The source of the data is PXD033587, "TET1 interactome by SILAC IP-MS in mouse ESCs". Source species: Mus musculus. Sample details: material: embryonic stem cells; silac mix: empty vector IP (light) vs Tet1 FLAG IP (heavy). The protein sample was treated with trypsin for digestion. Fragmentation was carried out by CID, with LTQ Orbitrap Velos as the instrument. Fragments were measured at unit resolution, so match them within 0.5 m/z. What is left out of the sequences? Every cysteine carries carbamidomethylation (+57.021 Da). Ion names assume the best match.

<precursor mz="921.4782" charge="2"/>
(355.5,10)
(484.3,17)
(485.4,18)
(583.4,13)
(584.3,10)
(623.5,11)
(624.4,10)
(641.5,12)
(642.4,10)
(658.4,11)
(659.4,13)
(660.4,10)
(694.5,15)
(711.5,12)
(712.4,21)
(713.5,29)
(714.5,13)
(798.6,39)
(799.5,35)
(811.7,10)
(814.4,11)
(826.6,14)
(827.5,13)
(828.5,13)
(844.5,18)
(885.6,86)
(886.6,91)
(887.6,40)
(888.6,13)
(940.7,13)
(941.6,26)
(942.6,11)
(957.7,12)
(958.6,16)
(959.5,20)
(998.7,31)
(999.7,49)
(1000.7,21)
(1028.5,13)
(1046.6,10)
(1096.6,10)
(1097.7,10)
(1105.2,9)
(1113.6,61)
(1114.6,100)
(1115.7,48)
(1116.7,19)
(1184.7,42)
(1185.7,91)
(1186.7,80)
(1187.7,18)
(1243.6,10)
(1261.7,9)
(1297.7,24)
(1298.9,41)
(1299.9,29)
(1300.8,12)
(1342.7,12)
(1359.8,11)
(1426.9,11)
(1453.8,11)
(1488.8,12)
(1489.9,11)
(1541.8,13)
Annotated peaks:
484.3	y4
583.4	y5
641.5	b6-NH3
658.4	b6
694.5	y6-NH3
711.5	y6
712.4	b7-NH3
713.5	y13²⁺
798.6	y7
844.5	b8
885.6	y8
957.7	b9
998.7	y9
1096.6	y10-NH3
1113.6	y10
1184.7	y11
1297.7	y12
Peptide call: NTSNQLADLSSQVESIK(+8)
Confidence: 99%
Formula: C69[13C]6H128N20[15N]2O31
Calculated mass: 1840.9258 Da
Precursor mass error: +8.7 ppm
Share of listed intensity explained: 29%
Bond coverage: 10 of 16
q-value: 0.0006
Protein match: Methylcytosine dioxygenase TET1 (Tet1, Q3URK3)
Residues: 252-268
Measured neutral mass: 1840.942 Da
Order taken from the database: N1-N4, E14-K17